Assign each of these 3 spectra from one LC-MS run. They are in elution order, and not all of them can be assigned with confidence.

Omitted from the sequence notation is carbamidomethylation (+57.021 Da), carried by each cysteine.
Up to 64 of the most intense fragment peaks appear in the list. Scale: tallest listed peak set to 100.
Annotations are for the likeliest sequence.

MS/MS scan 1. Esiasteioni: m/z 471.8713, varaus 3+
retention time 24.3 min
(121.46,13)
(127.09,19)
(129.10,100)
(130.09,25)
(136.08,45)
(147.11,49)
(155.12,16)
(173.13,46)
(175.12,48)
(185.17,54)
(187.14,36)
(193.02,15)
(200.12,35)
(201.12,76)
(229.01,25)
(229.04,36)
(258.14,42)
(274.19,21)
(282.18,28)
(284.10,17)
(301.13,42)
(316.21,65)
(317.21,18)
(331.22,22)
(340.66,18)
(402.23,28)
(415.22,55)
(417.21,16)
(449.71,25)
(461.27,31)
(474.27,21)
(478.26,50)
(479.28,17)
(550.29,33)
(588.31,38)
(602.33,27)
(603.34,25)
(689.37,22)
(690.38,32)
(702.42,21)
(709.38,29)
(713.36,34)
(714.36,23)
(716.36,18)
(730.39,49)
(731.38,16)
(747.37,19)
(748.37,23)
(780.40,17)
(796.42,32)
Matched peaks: no ion series assigned
Candidate: no reliable match

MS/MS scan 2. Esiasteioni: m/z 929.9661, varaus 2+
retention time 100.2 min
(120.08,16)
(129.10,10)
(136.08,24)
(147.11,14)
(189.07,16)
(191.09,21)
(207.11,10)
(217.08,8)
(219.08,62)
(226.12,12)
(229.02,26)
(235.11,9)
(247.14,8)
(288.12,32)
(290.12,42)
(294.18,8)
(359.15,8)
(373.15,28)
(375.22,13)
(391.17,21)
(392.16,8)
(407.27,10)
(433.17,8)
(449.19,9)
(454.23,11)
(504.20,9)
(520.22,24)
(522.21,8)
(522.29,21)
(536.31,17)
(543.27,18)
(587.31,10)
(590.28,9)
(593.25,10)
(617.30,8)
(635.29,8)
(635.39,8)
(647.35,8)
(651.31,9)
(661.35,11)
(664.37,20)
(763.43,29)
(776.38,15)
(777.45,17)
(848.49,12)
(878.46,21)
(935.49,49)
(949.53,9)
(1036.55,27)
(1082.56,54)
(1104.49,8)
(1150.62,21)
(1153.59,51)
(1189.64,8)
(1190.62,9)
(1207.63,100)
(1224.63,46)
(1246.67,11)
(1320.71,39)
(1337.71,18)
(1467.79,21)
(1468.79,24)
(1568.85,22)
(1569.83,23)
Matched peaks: no ion series assigned
Candidate: no confident match

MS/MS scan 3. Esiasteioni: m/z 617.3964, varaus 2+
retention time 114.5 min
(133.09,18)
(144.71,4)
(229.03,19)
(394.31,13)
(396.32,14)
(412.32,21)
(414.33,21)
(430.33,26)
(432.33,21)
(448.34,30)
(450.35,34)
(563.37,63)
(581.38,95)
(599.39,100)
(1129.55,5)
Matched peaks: no ion series assigned
Candidate: none found

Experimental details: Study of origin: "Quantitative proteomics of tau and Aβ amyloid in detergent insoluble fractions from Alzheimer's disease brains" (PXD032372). Organism of origin: Homo sapiens. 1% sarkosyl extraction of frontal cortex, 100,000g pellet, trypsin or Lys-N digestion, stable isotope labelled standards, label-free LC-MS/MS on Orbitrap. Recorded for this sample: material: frontal cortex; clinical group: Alzheimer's disease. The protease used was trypsin. Precursors were fragmented using HCD; instrument: Orbitrap Eclipse.